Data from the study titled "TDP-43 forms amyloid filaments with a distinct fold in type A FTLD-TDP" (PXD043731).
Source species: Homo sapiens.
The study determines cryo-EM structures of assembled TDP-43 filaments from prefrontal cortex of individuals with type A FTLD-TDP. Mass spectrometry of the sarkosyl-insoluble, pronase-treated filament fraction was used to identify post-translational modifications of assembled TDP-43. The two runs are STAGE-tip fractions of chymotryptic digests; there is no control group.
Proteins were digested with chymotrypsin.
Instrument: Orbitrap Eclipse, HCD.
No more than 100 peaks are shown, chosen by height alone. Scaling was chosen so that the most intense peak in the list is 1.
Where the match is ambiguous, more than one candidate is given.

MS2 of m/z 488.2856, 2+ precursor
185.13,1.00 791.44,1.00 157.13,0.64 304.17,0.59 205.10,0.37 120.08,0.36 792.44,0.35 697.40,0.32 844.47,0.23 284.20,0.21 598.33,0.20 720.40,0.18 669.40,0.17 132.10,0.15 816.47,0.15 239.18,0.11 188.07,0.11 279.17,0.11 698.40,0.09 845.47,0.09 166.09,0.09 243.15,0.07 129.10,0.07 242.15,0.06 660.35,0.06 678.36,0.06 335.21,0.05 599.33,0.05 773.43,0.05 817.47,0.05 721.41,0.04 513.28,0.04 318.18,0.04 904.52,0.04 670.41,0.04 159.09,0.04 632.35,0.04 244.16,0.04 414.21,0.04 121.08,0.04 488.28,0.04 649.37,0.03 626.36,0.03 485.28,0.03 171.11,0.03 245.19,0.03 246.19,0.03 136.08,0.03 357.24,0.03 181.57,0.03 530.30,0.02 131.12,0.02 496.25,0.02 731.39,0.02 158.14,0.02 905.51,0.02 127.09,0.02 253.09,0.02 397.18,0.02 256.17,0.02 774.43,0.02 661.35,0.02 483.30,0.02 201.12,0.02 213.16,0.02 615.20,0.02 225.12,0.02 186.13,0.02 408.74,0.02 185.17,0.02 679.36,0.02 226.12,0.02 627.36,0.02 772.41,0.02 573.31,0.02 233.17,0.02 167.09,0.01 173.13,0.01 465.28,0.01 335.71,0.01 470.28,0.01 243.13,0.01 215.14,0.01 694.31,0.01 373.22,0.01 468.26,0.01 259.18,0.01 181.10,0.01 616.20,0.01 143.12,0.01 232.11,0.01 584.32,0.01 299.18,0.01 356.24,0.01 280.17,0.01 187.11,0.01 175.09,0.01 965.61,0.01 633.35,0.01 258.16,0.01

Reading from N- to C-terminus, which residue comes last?
L/I, that is, leucine or isoleucine.

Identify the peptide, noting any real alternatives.
ALAARDVFL (0.99)

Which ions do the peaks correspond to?
* 132.10 = y1
* 279.17 = y2
* 649.37 = y5
* 720.40 = y6
* 791.44 = y7
* 904.52 = y8
* 185.13 = b2
* 256.17 = b3
* 483.30 = b5
* 598.33 = b6
* 697.40 = b7
* 844.47 = b8
* 773.43 = y7-18
* 157.13 = a2
* 669.40 = a7
* 816.47 = a8
* 299.18 = int. AAR
* 414.21 = int. AARD
* 120.08 = imm. F
* 121.08 = imm. F iso1
* 158.14 = a2 iso1
* 280.17 = y2 iso1
* 599.33 = b6 iso1
* 670.41 = a7 iso1
* 698.40 = b7 iso1
* 721.41 = y6 iso1
* 774.43 = y7-18 iso1
* 792.44 = y7 iso1
* 817.47 = a8 iso1
* 845.47 = b8 iso1

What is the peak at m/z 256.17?
The ion observed at m/z 256.17 is b3. It represents the first 3 residues (ALA), charge 1+.

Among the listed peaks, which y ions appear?
y1, y2, y5, y6, y7 and y8.

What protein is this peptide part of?
Kinesin-like protein KIF2A (KIF2A, O00139), residues 340 to 348.

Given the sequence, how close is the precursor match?
From the calculated m/z, 488.2847, an error of +1.8 ppm follows.